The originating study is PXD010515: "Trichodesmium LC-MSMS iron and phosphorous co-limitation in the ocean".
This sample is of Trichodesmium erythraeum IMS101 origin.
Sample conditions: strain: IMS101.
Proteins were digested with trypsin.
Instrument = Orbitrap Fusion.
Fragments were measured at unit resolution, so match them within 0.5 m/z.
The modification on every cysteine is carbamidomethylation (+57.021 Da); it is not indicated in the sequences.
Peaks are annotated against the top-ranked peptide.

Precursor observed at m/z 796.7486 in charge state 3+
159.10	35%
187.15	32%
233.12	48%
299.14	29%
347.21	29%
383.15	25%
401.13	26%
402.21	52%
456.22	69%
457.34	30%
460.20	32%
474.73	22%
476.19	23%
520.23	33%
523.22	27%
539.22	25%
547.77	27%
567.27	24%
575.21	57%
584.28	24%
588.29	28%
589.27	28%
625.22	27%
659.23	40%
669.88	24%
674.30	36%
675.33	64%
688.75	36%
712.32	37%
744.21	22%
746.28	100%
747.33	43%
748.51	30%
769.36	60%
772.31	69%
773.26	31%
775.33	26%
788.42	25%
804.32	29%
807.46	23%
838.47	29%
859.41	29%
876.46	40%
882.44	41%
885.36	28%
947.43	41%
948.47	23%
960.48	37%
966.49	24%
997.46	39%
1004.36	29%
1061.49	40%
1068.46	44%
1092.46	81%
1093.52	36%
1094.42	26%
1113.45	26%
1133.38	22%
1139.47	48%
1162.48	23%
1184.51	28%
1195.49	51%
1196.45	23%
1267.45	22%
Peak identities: 347.21 -> y3, 476.19 -> y4, 575.21 -> y5, 674.30 -> y6, 775.33 -> y7, 876.46 -> y8, 1092.46 -> y10, 712.32 -> y13++, 383.15 -> b4, 520.23 -> b5, 859.41 -> y8-NH3, 947.43 -> b10-H2O, 547.77 -> b11-H2O++, 807.46 -> b8 or b16++, 948.47 -> b10-H2O iso1, 1093.52 -> y10 iso1
Proposed peptide: VGILHSLSGTM[Oxidation]AISETTVVEAEK (99%)
Molecular formula: C102H174N26O37S; Bonds covered: 10 of 22; Protein match: Extracellular ligand-binding receptor (Tery_0130, Q11A49); Location: 42-64; Neutral mass: 2387.224 Da